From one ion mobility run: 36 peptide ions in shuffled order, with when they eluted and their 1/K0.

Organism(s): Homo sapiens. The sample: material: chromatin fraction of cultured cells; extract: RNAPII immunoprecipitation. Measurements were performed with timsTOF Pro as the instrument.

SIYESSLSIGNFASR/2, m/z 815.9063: 30.6 min, 1/K0 1.027
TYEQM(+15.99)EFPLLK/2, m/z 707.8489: 29.5 min, 1/K0 0.964
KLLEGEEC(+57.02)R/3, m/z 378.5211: 9.2 min, 1/K0 0.691
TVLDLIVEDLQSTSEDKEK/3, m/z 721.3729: 42.7 min, 1/K0 0.923
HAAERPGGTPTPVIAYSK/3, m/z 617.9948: 14.2 min, 1/K0 0.879
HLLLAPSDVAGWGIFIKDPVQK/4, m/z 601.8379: 39.2 min, 1/K0 0.858
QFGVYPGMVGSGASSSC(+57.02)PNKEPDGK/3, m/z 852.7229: 22.2 min, 1/K0 0.924
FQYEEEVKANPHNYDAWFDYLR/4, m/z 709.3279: 33.6 min, 1/K0 0.916
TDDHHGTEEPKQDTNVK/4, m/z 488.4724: 4.9 min, 1/K0 0.763
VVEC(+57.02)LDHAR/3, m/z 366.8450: 9.5 min, 1/K0 0.694
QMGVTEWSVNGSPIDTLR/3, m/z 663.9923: 33.0 min, 1/K0 0.888
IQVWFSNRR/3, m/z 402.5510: 21.3 min, 1/K0 0.712
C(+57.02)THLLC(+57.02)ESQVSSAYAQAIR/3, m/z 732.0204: 24.5 min, 1/K0 0.985
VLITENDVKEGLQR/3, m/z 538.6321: 21.3 min, 1/K0 0.805
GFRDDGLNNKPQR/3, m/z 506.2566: 9.1 min, 1/K0 0.797
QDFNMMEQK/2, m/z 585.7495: 18.0 min, 1/K0 0.866
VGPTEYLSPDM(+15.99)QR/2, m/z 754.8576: 20.0 min, 1/K0 0.968
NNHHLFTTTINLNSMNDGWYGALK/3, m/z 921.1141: 33.1 min, 1/K0 0.982
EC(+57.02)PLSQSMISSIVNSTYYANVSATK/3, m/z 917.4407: 42.0 min, 1/K0 1.079
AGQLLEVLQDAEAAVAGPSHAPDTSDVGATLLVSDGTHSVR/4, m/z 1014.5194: 42.7 min, 1/K0 1.224
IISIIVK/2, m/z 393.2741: 25.2 min, 1/K0 0.743
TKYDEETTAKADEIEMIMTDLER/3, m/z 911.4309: 37.3 min, 1/K0 0.971
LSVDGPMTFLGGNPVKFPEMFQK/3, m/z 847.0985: 42.0 min, 1/K0 0.941
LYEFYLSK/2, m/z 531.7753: 27.9 min, 1/K0 0.855
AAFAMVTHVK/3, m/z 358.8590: 17.6 min, 1/K0 0.712
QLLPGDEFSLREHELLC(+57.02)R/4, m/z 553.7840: 29.4 min, 1/K0 0.821
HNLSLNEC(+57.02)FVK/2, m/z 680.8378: 20.4 min, 1/K0 0.950
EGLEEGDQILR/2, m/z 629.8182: 21.7 min, 1/K0 0.884
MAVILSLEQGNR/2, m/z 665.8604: 29.6 min, 1/K0 0.928
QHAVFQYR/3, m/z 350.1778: 12.9 min, 1/K0 0.695
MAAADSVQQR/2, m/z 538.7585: 8.4 min, 1/K0 0.827
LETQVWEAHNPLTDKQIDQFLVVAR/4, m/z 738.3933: 37.3 min, 1/K0 0.926
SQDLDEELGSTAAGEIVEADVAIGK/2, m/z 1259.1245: 38.8 min, 1/K0 1.258
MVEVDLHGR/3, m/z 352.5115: 15.5 min, 1/K0 0.696
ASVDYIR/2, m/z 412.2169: 14.3 min, 1/K0 0.767
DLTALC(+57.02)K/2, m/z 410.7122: 17.3 min, 1/K0 0.756